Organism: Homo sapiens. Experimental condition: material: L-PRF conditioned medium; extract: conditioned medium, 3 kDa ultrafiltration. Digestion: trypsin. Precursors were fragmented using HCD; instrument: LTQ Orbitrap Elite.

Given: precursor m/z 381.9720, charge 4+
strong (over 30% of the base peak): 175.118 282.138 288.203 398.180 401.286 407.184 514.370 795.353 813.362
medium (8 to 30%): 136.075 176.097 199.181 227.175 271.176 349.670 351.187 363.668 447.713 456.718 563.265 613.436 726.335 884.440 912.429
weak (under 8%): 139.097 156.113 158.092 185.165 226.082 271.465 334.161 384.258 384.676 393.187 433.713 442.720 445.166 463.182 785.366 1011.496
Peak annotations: 175.118 (y1); 288.203 (y2); 401.286 (y3); 514.370 (y4); 613.436 (y5); 351.187 (b2); 176.097 (b2++); 563.265 (b4); 282.138 (b4++); 726.335 (b5); 363.668 (b5++); 813.362 (b6); 407.184 (b6++); 912.429 (b7); 456.718 (b7++); 1011.496 (b8); 158.092 (y1-NH3); 271.176 (y2-NH3); 384.258 (y3-NH3); 334.161 (b2-NH3); 795.353 (b6-H2O); 398.180 (b6-H2O++); 447.713 (b7-H2O++); 785.366 (a6); 884.440 (a7); 199.181 (int. LL-CO); 227.175 (int. LL); 463.182 (int. PDYS); 136.075 (immonium Y)
Possible peptides:
#1 [+57.0215]-RHPDYSVVLLLR (prob. 45%)
#2 RH[+57.0215]PDYSVVLLLR (prob. 30%)